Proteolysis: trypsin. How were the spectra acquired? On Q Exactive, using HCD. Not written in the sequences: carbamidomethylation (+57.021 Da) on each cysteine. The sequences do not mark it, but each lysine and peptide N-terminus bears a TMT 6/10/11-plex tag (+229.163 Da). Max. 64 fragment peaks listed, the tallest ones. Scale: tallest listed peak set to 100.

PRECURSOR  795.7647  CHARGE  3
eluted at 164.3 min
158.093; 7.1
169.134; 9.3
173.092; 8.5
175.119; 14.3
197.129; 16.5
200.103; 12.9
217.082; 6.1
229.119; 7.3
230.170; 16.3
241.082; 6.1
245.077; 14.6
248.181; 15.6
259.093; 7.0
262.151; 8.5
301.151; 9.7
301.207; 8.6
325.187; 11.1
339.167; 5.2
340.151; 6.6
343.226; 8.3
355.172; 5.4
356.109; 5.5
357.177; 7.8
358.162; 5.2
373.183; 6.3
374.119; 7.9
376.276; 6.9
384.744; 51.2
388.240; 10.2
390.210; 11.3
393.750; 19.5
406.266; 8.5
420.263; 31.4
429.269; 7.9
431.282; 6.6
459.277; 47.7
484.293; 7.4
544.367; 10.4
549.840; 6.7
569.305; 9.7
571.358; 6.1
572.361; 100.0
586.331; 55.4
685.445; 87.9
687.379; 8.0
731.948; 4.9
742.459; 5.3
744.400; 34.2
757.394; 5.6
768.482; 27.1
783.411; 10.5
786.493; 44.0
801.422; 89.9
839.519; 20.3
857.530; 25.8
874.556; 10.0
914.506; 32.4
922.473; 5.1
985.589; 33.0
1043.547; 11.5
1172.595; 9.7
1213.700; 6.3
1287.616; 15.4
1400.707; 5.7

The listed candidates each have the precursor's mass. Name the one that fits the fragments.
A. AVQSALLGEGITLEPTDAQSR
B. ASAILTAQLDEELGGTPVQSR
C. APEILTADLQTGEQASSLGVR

B, namely ASAILTAQLDEELGGTPVQSR. b and y ions that find a matching peak: 5 for A, 21 for B and 2 for C.

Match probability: 0.99
Peaks accounted for: 158.093 is y1-NH3; 169.134 is internal PV-CO; 173.092 is internal TA; 175.119 is y1; 197.129 is internal PV; 200.103 is internal AQ; 217.082 is internal DE-CO; 229.119 is internal LD; 230.170 is tag ion; 241.082 is internal EE-H2O; 245.077 is internal DE; 259.093 is internal EE; 262.151 is y2; 301.151 is internal TAQ; 301.207 is b1; 325.187 is internal PVQ; 340.151 is internal LDE-H2O; 356.109 is internal DEE-H2O; 357.177 is internal QLD; 358.162 is internal LDE; 373.183 is y3-NH3; 374.119 is internal DEE; 388.240 is b2; 390.210 is y3; 431.282 is a3; 459.277 is b3; 544.367 is a4; 569.305 is y5-NH3; 572.361 is b4; 586.331 is y5; 685.445 is b5; 687.379 is y6; 744.400 is y7; 768.482 is b6-H2O; 783.411 is y8-H2O; 786.493 is b6; 801.422 is y8; 839.519 is b7-H2O; 857.530 is b7; 914.506 is y9; 985.589 is b8; 1043.547 is y10; 1172.595 is y11; 1213.700 is b10; 1287.616 is y12; 1400.707 is y13